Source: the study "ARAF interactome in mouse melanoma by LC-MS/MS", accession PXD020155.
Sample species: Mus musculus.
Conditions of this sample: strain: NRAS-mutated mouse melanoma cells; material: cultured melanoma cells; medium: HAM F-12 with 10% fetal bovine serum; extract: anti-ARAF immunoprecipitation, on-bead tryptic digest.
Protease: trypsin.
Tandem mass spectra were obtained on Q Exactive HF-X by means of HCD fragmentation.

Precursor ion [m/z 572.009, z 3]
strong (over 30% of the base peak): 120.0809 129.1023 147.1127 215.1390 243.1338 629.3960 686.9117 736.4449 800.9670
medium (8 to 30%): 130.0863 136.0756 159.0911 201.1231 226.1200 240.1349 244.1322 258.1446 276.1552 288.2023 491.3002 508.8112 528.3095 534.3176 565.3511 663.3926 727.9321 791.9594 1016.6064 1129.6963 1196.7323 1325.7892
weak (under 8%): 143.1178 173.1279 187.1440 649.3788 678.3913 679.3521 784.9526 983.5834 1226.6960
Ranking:
- LEVDKLSVRITALEK 0.99
Modified residues: none; Elemental formula: C76H136N20O24; Monoisotopic mass: 1713.0036 Da; Bonds covered: 9 of 14; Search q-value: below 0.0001; Protein's organism: Mus musculus; Neutral mass: 1713.005 Da; Residues the ladder does not order: S7-A12
Ion assignments: y13^2+ at 736.4449; a2 at 215.1390; b2 at 243.1338; y1-H2O at 129.1023; y12^2+ at 686.9117; y1 at 147.1127; y11^2+ at 629.3960; y14^2+ at 800.9670; y1-NH3 at 130.0863; y2-H2O at 258.1446; b12^2+ at 663.3926; y10^2+ at 565.3511; y2 at 276.1552; y13^3+ at 491.3002; y14^3+ at 534.3176; y9 at 1016.6064; internal LS at 201.1231; y14-H2O^2+ at 791.9594; b12 at 1325.7892; y13-NH3^2+ at 727.9321; y10 at 1129.6963; y9^2+ at 508.8112; y12-NH3^2+ at 678.3913; internal LS-CO at 173.1279